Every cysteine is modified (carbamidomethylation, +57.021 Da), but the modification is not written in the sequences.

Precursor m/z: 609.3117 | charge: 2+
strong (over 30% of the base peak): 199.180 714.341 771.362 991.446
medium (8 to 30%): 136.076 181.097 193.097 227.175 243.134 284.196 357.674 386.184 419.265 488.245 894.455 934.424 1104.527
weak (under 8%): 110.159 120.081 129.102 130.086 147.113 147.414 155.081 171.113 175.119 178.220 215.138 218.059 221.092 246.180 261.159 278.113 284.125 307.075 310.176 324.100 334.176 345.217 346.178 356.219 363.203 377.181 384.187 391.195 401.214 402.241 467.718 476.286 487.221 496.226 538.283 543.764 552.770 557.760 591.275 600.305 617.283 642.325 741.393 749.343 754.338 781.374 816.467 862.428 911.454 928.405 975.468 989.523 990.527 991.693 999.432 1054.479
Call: LLGYGPESPER
Confidence: confident, 99%
Other contenders: n/a
Mods: none | Formula: C54H84N14O18 | Theoretical neutral mass: 1216.6088 Da | Explained intensity: 76% | Cleavages seen: 9 of 10 | Residues the ladder does not order: P9-E10
Interpreted peaks: Y immonium at 136.076, internal GP at 155.081, internal LG at 171.113, y1+ at 175.119, internal GY-CO at 193.097, a2+ at 199.180, internal GY at 221.092, b2+ at 227.175, internal GYG at 278.113, internal GPE at 284.125, b3+ at 284.196, internal LGY at 334.176, y6++ at 357.674, y7-H2O++ at 377.181, y3-NH3+ at 384.187, y7++ at 386.184, internal LGYG at 391.195, y3+ at 401.214, y8++ at 467.718, y9-H2O++ at 487.221, y4+ at 488.245, y9++ at 496.226, y10-H2O++ at 543.764, y10++ at 552.770, precursor-H2O++ at 600.305, y5+ at 617.283, y6+ at 714.341, y7-NH3+ at 754.338, y7+ at 771.362, y8+ at 934.424, y9+ at 991.446, y10+ at 1104.527

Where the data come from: Conditions of this sample: run type: standard; material: synthetic tryptic peptide pool. Peptides were fragmented with HCD and the spectra were recorded on Orbitrap Fusion ETD. Sample: chemically synthesised peptides.